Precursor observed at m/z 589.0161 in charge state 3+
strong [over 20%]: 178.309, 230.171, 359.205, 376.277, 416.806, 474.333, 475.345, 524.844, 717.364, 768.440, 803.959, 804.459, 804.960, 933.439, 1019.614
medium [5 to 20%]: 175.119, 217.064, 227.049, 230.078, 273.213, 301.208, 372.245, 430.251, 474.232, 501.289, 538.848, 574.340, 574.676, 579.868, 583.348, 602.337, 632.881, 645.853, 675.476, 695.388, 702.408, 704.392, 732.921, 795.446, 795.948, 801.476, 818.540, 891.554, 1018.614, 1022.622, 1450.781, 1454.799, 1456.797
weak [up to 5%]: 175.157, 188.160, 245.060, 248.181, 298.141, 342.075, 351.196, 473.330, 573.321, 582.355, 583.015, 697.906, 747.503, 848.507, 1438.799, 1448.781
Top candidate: (+229.16)-AAETDTDK(+229.16)VK(+229.16), 99%
Mass error: +1.5 ppm | Matched intensity: 38% | Bonds covered: 8 of 9 | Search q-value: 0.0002 | Measured neutral mass: 1764.026 Da
Peak annotations: 376.277 y1, 475.345 y2, 416.806 y3^2+, 524.844 y5^2+, 582.355 y6^2+, 632.881 y7^2+, 732.921 y9^2+, 301.208 b1, 372.245 b2, 501.289 b3, 602.337 b4, 717.364 b5, 933.439 b7, 645.853 b8^2+, 695.388 b9^2+, 273.213 a1, 574.340 a4, 583.015 precursor-18^3+, 230.171 whole tag, 583.348 precursor-18^3+ isotope

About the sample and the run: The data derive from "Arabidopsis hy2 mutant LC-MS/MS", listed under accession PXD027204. This one is from Arabidopsis thaliana. The proteins had been digested by trypsin. Data were collected with HCD fragmentation on Orbitrap Fusion Lumos.